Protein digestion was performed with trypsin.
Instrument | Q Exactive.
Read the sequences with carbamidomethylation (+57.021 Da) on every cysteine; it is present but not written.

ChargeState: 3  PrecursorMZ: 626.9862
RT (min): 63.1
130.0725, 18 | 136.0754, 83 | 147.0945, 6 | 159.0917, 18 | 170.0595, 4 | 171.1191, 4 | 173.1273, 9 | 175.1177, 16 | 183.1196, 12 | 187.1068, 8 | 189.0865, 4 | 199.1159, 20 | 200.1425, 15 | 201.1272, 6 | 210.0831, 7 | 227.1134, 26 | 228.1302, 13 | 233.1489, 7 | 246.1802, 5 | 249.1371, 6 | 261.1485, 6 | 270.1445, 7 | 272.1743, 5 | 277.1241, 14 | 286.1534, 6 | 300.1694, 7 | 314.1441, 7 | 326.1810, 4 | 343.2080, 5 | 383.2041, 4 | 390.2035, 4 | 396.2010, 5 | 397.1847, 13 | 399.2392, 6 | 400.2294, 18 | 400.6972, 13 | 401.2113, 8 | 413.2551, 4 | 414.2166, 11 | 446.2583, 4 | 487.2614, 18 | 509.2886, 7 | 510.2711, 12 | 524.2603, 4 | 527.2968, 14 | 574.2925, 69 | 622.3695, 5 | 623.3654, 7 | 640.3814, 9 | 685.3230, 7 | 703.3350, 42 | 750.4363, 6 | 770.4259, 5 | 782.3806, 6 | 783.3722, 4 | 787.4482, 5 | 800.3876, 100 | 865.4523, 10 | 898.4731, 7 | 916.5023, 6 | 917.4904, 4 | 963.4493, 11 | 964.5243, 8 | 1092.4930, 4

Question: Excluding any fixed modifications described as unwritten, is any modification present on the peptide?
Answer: None to report.

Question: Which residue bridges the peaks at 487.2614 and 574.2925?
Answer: It works out to 87.0311, which fits serine (S) (residue mass 87.0320).

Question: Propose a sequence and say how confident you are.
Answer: QVWLLFEYPESSGPAR
How sure: 99%

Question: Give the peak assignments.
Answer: 800.39 (y8), 136.08 (Y immonium), 574.29 (y6), 703.34 (y7), 159.09 (W immonium), 487.26 (y5), 400.23 (y4), 175.12 (y1), 527.30 (b4), 400.70 (y8 2+), 397.18 (b3-NH3), 510.27 (b4-NH3), 963.45 (y9), 414.22 (b3), 640.38 (b5), 300.17 (int. WL), 685.32 (y7-H2O), 898.47 (b7-H2O), 509.29 (b4-H2O), 782.38 (y8-H2O), 286.15 (int. VW), 399.24 (int. VWL), 396.20 (b3-H2O), 622.37 (b5-H2O), 272.17 (int. WL-CO), 343.21 (y3), 787.45 (b6), 770.43 (b6-NH3), 413.26 (int. WLL), 383.20 (y4-NH3), 1092.49 (y10), 390.20 (int. LFE), 326.18 (y3-NH3)

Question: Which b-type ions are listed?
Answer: b3, b4, b5 and b6.

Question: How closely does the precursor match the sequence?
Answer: The calculated m/z equals 626.9843; accordingly, the error equals +3.0 ppm.

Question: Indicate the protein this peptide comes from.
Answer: Potassium voltage-gated channel subfamily A member 6 (Kcna6, Q61923), residues 159 to 174; the same sequence is also encoded elsewhere (other genes: 3).

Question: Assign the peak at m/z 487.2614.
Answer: Peak m/z 487.2614 -> y5: the last 5 residues (SGPAR), charge 1+.